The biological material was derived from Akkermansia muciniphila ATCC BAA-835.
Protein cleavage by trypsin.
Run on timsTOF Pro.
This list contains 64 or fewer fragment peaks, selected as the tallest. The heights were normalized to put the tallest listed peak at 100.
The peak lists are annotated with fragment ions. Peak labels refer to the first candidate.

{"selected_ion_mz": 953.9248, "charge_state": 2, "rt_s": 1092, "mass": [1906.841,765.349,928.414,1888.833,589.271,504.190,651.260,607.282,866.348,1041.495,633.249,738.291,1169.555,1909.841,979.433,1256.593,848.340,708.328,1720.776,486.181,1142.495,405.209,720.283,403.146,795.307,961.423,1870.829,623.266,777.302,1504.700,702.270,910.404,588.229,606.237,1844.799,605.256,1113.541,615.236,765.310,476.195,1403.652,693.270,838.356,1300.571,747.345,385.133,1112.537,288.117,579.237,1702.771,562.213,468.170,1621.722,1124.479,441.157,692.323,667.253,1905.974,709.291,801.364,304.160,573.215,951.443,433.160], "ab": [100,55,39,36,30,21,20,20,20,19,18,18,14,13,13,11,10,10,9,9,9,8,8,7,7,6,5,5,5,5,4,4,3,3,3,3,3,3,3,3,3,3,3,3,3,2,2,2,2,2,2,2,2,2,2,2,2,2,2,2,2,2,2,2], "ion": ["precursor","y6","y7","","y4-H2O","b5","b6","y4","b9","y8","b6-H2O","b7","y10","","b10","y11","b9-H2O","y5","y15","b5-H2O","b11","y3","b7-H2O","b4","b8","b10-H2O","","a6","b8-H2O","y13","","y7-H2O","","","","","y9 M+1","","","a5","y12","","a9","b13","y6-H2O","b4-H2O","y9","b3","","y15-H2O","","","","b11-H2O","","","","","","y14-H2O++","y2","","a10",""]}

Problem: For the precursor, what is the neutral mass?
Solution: In daltons, 1905.835, from (m/z − 1.00728) × 2.

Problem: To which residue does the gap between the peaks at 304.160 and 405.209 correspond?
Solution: Delta = 101.049; match: threonine (T) (residue mass 101.048).

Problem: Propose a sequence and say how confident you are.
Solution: ADTDTFSGALYGTW(+15.99)TER
Posterior probability: 90%

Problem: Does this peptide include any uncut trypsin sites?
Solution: None present.